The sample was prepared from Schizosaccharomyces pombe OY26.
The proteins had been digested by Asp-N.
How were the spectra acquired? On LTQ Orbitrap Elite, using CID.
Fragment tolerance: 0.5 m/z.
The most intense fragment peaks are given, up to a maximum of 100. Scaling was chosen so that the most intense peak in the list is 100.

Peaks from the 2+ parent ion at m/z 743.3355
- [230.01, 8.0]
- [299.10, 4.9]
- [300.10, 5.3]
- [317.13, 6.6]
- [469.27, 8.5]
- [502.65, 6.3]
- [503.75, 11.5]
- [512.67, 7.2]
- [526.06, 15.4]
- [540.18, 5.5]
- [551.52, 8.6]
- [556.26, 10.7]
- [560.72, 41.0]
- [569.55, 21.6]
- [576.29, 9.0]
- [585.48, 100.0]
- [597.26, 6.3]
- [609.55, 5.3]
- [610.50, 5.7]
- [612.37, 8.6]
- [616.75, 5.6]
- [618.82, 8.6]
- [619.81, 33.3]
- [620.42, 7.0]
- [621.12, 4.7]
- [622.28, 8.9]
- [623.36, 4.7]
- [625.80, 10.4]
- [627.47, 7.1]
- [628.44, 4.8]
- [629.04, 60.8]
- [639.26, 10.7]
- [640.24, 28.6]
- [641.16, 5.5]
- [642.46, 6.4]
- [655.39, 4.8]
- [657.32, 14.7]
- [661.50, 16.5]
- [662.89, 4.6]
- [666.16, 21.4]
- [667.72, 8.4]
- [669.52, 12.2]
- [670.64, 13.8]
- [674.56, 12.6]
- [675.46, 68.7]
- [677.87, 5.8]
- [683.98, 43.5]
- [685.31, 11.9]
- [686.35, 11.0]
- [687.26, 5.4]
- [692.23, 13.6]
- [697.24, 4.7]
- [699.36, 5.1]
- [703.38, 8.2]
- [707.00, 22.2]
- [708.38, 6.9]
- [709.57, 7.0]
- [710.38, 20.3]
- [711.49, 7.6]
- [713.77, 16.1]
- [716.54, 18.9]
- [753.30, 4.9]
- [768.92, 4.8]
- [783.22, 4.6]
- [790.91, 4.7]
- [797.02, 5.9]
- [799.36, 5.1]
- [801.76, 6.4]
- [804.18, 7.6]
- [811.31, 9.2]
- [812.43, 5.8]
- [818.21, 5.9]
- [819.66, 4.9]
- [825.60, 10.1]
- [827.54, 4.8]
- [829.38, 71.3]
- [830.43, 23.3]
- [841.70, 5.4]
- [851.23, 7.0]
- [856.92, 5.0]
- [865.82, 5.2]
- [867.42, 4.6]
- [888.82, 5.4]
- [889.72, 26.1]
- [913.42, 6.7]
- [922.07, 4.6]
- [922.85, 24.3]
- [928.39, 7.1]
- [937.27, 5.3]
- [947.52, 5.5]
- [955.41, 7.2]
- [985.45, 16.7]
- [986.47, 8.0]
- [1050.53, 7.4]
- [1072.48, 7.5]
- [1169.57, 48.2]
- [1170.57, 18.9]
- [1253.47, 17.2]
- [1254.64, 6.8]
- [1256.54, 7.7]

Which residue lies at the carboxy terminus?
That is threonine (T).

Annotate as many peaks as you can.
- y(5), 556.26
- y(7), 829.38
- y(8), 928.39
- y(9), 985.45
- y(10), 1072.48
- y(11), 1169.57
- y(11)++, 585.48
- y(12), 1256.54
- y(12)++, 629.04
- b(2), 230.01
- b(3), 317.13
- b(7), 657.32
- b(12), 1253.47
- b(13)++, 683.98
- y(12)-H2O++, 619.81
- b(3)-H2O, 299.10
- b(3)-NH3, 300.10
- b(6)-H2O, 540.18
- b(7)-H2O, 639.26
- b(7)-NH3, 640.24
- b(8)-H2O, 799.36
- b(9)-NH3, 913.42
- b(7)-NH3 iso1, 641.16
- y(7) iso1, 830.43
- y(9) iso1, 986.47
- y(11) iso1, 1170.57
- b(12) iso1, 1254.64

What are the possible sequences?
DNSPSGVC[+57.0215]IHGELT, probability 99%

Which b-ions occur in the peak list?
b2, b3, b7, b12 and b13.

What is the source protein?
Probable acid phosphatase SPBC4.06 (SPBC4.06, Q9USS6), residues 96 to 109.

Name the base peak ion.
The ion at m/z 585.48 is y(11)++, corresponding to the last 11 residues (PSGVCIHGELT), charge 2+.

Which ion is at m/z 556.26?
That's y(5) at m/z 556.26, in other words the last 5 residues (HGELT), charge 1+.